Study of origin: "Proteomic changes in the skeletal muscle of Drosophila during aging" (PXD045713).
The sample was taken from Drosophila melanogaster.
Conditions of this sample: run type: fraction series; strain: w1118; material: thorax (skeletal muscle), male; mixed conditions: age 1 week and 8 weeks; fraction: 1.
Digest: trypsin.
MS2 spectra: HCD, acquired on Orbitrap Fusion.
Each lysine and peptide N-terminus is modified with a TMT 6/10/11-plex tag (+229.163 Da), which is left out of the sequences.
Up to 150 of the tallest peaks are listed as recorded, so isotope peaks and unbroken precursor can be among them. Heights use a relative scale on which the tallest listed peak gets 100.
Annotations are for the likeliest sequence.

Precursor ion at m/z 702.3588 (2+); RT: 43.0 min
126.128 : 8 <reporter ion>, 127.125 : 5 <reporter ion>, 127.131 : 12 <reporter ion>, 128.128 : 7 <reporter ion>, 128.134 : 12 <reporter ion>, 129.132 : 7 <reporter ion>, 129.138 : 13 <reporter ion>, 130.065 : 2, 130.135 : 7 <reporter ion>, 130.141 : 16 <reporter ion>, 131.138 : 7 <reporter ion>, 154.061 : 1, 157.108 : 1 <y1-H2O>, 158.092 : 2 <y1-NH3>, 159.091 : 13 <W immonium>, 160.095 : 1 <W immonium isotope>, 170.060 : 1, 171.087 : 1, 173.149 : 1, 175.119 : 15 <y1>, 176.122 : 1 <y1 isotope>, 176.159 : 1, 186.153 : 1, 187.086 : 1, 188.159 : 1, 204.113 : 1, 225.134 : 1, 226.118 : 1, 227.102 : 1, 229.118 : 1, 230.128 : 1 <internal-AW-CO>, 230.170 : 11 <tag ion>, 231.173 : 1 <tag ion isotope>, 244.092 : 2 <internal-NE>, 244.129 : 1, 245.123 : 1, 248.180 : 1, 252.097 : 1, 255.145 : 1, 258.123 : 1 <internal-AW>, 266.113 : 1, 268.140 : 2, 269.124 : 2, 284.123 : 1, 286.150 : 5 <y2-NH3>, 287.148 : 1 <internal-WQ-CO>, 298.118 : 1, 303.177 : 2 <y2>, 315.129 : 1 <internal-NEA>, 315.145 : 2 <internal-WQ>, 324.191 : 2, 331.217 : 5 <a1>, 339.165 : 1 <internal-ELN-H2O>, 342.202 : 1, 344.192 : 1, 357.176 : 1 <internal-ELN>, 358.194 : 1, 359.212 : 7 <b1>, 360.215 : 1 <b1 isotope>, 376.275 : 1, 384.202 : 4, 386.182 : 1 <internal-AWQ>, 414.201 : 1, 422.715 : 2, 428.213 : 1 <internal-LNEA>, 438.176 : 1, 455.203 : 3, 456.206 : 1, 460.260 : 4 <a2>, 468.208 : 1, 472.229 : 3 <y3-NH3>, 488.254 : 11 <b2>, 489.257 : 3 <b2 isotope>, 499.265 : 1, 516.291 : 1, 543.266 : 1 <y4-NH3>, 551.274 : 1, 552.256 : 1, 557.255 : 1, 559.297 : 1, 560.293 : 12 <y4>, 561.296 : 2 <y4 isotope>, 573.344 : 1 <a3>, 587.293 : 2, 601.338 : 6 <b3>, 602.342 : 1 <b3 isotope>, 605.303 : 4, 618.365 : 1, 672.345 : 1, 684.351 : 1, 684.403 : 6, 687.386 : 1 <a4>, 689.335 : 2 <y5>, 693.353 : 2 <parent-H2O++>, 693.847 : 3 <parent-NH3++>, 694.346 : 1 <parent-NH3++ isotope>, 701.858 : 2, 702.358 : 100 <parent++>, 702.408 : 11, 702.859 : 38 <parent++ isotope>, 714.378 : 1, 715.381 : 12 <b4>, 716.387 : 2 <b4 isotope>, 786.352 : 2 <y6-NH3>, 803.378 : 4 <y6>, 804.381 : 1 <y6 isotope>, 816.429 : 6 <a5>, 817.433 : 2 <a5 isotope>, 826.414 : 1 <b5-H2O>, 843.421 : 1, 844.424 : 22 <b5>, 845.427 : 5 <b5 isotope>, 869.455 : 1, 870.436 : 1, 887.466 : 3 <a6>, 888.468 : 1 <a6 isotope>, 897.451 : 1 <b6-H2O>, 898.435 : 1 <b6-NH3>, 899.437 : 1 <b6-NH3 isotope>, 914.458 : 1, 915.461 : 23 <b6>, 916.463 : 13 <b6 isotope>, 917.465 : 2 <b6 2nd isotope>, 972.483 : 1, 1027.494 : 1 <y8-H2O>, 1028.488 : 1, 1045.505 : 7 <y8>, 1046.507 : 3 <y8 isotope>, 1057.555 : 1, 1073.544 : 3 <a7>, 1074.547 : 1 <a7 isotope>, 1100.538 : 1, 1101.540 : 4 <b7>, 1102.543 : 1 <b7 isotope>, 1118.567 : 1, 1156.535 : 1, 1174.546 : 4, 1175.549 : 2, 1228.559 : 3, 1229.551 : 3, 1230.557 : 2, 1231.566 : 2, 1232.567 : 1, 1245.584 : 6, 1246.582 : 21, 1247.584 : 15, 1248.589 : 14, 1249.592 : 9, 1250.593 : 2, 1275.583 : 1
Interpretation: EELNEAWQR
Probability: 0.99
Modifications: only the fixed ones
Calculated mass: 1402.7044 Da
Share of listed intensity explained: 75%
Cleavages seen: 8 of 8
Protein match: Spectrin alpha chain (alpha-Spec, P13395)
Protein's organism: Drosophila melanogaster
Precursor neutral mass: 1402.703 Da
Order taken from the database: none